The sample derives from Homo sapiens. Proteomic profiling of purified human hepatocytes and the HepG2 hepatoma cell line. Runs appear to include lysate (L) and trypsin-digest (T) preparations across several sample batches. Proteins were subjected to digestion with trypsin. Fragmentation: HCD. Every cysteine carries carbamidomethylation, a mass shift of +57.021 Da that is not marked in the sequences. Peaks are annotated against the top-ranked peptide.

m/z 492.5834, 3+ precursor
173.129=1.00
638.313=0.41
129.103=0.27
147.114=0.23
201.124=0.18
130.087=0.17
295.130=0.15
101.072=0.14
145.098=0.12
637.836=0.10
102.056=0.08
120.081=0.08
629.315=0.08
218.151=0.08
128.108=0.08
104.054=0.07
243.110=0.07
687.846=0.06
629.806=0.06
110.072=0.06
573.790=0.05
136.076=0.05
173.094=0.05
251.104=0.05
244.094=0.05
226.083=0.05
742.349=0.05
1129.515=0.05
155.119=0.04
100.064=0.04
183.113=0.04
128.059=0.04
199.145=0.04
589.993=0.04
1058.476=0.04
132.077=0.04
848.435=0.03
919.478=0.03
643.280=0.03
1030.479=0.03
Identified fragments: 147.114: y1 +K, 218.151: y2 +A, 145.098: y3++ +A, 573.790: y10++, 638.313: y11++ +E, 687.846: y12++ +V, 201.124: b2 +TV, 129.103: y1-H2O, 130.087: y1-NH3, 183.113: b2-H2O, 173.129: a2, 226.083: internal EN-H2O, 244.094: internal EN, 102.056: immonium E, 104.054: immonium M
Putative peptide: TVENLRNDMNAAK [99%]
Theoretical neutral mass: 1474.7198 Da; Intensity explained: 66%; Cleavages seen: 6 of 12; Protein: Leucine-rich repeat-containing protein 1 (LRRC1, Q9BTT6); Measured neutral mass: 1474.728 Da